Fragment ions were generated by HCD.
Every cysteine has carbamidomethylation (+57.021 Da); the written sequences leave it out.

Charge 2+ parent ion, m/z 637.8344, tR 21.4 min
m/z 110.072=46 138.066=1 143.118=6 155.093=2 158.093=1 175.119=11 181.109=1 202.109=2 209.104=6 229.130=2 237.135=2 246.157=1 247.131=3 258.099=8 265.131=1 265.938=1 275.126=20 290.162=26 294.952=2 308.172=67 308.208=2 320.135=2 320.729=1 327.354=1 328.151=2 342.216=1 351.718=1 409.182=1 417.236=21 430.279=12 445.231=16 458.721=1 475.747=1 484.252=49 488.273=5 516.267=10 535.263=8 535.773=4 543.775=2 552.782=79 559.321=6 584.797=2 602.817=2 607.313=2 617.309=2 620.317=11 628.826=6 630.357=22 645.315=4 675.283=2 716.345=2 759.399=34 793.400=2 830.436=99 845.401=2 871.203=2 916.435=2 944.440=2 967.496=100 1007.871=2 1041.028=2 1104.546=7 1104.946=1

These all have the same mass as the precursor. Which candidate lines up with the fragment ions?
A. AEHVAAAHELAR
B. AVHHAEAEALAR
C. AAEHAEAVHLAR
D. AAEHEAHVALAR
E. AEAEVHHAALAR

B.

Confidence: 0.99
Fragment ions:
- 967.50: y9
- 830.44: y8
- 552.78: y10^2
- 308.17: b3
- 484.25: y9^2
- 110.07: Imm-H
- 759.40: y7
- 290.16: b3-H2O
- 630.36: y6
- 417.24: a4
- 275.13: internal-HH
- 445.23: b4
- 430.28: y4
- 175.12: y1
- 516.27: b5
- 1104.55: y10
- 209.10: internal-HA
- 628.83: parent-H2O^2
- 559.32: y5
- 143.12: a2
- 488.27: a5
- 645.32: b6
- 247.13: internal-HH-CO
- 716.35: b7
- 229.13: y2-NH3
- 543.78: y10-H2O^2
- 916.44: b9
- 237.14: internal-VH
- 845.40: b8
- 181.11: internal-HA-CO
- 246.16: y2
- 458.72: b9^2
- 409.18: internal-HAEA
- 158.09: y1-NH3
- 342.22: y3-NH3